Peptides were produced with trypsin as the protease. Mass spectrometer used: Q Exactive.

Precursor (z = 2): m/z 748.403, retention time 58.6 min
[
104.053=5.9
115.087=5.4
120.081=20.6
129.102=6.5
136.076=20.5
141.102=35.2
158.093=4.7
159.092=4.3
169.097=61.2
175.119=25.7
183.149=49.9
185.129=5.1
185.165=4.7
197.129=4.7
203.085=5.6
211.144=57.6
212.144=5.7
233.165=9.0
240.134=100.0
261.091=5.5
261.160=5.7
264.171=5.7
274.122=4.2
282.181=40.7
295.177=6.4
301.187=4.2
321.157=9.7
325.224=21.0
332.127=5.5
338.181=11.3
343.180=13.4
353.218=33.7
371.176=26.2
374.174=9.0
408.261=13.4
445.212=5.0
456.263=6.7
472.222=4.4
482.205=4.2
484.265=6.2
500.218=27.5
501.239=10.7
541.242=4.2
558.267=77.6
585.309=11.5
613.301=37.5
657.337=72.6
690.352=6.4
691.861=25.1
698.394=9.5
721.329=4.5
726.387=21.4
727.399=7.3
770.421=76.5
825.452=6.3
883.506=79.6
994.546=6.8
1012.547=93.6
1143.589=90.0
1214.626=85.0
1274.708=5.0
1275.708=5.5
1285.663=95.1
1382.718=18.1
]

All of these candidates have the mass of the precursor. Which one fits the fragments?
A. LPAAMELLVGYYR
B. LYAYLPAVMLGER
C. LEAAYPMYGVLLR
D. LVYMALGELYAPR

Choose A, LPAAMELLVGYYR. Number of matched b and y ions: 17 for A, 3 for B, 3 for C and 3 for D.

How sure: 0.99
Fragment matches: 240.134 -> int. PAA | 1285.663 -> y11 | 1012.547 -> y8 | 1143.589 -> y9 | 1214.626 -> y10 | 883.506 -> y7 | 558.267 -> y4 | 770.421 -> y6 | 657.337 -> y5 | 169.097 -> int. PA | 211.144 -> b2 | 183.149 -> a2 | 282.181 -> b3 | 613.301 -> b6 | 141.102 -> int. PA-CO | 353.218 -> b4 | 500.218 -> int. PAAME | 371.176 -> int. PAAM | 175.119 -> y1 | 691.861 -> y12 2+ | 726.387 -> b7 | 325.224 -> a4 | 136.076 -> immonium Y | 1382.718 -> y12 | 585.309 -> a6 | 338.181 -> y2 | 321.157 -> y2-NH3 | 698.394 -> a7 | 374.174 -> int. MEL | 994.546 -> y8-H2O | 104.053 -> immonium M | 264.171 -> b3-H2O | 203.085 -> int. AM | 261.091 -> int. ME | 332.127 -> int. AME | 445.212 -> int. AMEL | 158.093 -> y1-NH3 | 541.242 -> y4-NH3 | 274.122 -> int. AAM